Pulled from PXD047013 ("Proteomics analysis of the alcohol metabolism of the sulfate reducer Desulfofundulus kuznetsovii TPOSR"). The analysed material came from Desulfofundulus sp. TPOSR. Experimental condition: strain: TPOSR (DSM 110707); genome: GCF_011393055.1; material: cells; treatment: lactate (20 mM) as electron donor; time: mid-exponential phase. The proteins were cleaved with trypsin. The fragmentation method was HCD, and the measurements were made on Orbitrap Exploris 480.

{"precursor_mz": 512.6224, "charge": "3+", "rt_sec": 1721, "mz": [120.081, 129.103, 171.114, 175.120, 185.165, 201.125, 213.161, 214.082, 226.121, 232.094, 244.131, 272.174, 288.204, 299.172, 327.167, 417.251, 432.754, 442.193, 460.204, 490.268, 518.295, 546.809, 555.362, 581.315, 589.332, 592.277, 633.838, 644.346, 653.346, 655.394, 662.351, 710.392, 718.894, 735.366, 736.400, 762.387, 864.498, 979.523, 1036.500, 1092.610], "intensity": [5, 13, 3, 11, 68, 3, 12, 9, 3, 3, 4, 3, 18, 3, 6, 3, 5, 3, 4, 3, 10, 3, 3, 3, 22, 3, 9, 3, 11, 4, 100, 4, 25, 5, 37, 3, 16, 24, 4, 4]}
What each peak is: y1 (175.120), y2 (288.204), y3 (417.251), y4 (518.295), y5 (589.332), y6 (736.400), y7 (864.498), y7^2 (432.754), y8 (979.523), y8^2 (490.268), y9 (1092.610), y9^2 (546.809), y11^2 (633.838), y12^2 (662.351), y13^2 (718.894), b2 (213.161), y10-H2O^2 (581.315), y12-H2O^2 (653.346), a2 (185.165), internal IG (171.114), internal SL (201.125), internal GSS-H2O (214.082), internal GSS (232.094), internal DK (244.131), Imm-F (120.081)
ID: VIGSSLDKFATEIR
How sure: firm
Modifications: none | Matched intensity: 87% | Bonds covered: 12 of 13 | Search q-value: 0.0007 | Protein: Adenylosuccinate lyase (SAMN02745219_02436, A0A1M6IVM6) | Measured neutral mass: 1534.845 Da | Specificity: one end was not made by the enzyme | Order taken from the database: none